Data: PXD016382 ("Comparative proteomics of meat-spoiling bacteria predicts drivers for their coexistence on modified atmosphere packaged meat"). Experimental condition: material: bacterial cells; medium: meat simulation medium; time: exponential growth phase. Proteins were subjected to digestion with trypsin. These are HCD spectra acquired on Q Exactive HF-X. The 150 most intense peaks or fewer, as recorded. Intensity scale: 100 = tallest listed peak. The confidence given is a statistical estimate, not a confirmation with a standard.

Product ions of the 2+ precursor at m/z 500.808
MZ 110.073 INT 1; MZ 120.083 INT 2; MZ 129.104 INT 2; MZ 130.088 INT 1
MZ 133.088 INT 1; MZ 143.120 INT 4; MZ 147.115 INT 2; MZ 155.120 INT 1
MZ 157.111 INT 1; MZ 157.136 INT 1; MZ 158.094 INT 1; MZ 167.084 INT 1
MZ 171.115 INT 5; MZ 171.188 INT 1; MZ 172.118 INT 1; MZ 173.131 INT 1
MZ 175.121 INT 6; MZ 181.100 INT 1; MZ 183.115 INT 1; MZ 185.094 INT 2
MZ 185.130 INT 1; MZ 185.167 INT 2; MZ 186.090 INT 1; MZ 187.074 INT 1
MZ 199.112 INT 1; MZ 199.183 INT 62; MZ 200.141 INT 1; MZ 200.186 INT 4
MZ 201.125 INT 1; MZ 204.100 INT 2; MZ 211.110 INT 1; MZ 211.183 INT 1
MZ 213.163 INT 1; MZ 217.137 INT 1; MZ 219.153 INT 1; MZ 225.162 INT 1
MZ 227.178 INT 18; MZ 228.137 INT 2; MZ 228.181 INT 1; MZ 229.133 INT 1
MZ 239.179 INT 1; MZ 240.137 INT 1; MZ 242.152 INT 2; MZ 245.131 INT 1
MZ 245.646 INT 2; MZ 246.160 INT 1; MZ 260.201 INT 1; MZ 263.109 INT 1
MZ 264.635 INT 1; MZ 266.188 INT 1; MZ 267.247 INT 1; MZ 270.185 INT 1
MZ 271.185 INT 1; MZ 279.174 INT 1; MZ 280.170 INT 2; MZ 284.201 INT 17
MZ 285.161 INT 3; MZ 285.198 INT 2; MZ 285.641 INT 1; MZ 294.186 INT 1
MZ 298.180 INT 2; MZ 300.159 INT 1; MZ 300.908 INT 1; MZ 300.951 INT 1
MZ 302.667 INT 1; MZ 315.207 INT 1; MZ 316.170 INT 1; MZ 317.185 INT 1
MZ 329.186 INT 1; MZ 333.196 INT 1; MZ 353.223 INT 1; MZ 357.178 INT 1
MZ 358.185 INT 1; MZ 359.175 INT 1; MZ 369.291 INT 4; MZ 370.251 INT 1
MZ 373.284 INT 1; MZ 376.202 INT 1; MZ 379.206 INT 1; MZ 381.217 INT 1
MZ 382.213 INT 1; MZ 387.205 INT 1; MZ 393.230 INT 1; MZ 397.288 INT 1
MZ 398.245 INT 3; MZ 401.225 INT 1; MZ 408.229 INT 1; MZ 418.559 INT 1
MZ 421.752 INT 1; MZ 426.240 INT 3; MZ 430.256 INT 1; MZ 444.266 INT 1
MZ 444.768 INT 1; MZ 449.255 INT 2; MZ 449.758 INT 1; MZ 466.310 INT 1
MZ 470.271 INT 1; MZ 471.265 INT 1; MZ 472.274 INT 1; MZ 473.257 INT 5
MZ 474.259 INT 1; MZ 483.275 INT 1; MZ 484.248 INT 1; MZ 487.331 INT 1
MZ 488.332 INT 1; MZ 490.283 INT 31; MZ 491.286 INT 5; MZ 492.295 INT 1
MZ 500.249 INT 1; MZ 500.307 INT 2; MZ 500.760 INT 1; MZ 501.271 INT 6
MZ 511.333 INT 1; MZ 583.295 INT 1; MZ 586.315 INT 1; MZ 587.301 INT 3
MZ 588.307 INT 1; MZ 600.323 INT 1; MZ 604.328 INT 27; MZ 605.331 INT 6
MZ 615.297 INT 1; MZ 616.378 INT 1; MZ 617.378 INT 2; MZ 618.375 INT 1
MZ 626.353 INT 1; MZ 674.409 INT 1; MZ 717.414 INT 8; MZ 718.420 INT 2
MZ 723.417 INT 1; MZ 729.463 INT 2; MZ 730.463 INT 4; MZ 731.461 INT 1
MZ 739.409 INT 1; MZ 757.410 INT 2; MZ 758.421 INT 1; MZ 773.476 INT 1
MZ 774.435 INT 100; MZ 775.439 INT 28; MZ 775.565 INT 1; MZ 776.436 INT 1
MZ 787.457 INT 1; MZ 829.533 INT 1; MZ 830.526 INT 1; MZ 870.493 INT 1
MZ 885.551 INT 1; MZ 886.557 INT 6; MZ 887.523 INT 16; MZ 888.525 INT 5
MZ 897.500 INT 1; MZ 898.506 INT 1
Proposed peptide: LLGLNPFAR
Probability correct: 99%
Close rivals: none
Share of listed intensity explained: 78% | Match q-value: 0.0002 | Order not shown by the fragments: none
Peak assignments:
ion	m/z
immonium F	120.083
y1-H2O	157.111
y1-NH3	158.094
y1	175.121
a2	199.183
internal LN-CO	200.141
a2 13C	200.186
internal PF-CO	217.137
b2	227.178
internal LN	228.137
b2 13C	228.181
y2-NH3	229.133
internal PF	245.131
y4²⁺	245.646
y2	246.160
b3-H2O	266.188
b3	284.201
internal GLN	285.161
y5²⁺	302.667
internal PFA	316.170
internal NPF	359.175
a4	369.291
y3-NH3	376.202
y7-NH3²⁺	379.206
internal GLNP	382.213
y3	393.230
b4	397.288
internal LGLN	398.245
y8²⁺	444.266
y8²⁺ 13C	444.768
y4-H2O	472.274
y4-NH3	473.257
y4-NH3 13C	474.259
y4	490.283
y4 13C	491.286
b5	511.333
y5-NH3	587.301
y5-NH3 13C	588.307
y5	604.328
y5 13C	605.331
y6	717.414
y6 13C	718.420
y7-NH3	757.410
y7	774.435
y7 13C	775.439
y7 13C2	776.436
y8-NH3	870.493
y8	887.523
y8 13C	888.525
Probably mixed in: IGVIENLLK [z=2] - y1 147.115, b2 171.115, y2 260.201, b3 270.185, y3 373.284, y4 487.331, y5 616.378, y6 729.463, y8 885.551